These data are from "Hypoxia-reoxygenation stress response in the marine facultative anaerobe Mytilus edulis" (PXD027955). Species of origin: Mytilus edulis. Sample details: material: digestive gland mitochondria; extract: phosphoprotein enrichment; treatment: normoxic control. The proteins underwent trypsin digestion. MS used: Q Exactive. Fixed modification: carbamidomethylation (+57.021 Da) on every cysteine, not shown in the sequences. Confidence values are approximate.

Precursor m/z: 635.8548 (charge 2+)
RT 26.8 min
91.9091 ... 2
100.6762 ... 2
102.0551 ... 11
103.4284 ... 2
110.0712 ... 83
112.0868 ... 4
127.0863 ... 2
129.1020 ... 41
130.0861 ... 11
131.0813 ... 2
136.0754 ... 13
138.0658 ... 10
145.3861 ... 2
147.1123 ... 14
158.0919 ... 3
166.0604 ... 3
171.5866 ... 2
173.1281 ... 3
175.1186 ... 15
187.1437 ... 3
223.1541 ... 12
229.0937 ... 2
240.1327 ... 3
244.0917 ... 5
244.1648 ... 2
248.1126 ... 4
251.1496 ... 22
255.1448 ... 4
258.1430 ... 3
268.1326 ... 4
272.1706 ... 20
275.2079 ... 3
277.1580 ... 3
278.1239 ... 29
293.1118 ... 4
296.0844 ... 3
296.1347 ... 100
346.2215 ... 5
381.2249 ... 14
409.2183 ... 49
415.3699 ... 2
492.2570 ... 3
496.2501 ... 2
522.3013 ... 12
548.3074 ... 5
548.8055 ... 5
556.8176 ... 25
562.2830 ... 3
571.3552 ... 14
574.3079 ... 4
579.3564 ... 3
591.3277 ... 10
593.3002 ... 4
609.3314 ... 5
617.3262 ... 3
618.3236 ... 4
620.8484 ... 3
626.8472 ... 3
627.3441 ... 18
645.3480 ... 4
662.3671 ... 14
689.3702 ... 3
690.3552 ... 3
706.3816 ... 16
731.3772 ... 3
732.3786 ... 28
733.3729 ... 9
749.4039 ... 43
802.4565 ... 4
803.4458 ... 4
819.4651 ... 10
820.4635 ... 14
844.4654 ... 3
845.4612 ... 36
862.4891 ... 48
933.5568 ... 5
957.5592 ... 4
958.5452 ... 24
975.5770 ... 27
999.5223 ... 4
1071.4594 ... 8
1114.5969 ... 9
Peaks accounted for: y(1) at 175.1186, y(2) at 272.1706, y(4) at 591.3277, y(5) at 662.3671, y(6) at 749.4039, y(7) at 862.4891, y(8) at 975.5770, y(9) 2+ at 556.8176, b(3) at 296.1347, b(4) at 409.2183, b(5) at 522.3013, b(6) at 609.3314, b(9) at 999.5223, y(1)-NH3 at 158.0919, y(2)-NH3 at 255.1448, y(4)-NH3 at 574.3079, y(5)-NH3 at 645.3480, y(6)-NH3 at 732.3786, y(7)-H2O at 844.4654, y(7)-NH3 at 845.4612, y(8)-H2O at 957.5592, y(8)-NH3 at 958.5452, y(9)-NH3 2+ at 548.3074, b(3)-H2O at 278.1239, a(2) at 131.0813, a(4) at 381.2249, p-H2O 2+ at 626.8472, p-NH3 2+ at 627.3441, int HL-CO at 223.1541, int HL at 251.1496, H immonium at 110.0712, R-NH3 immonium at 112.0868, Y immonium at 136.0754, y(9)-NH3 2+ isotope at 548.8055
Match: SAHLISAYRPR (99%)
Modifications: none; Share of listed intensity explained: 71%; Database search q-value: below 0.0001; Stretches of unproven order: S1-A2, Y8-R9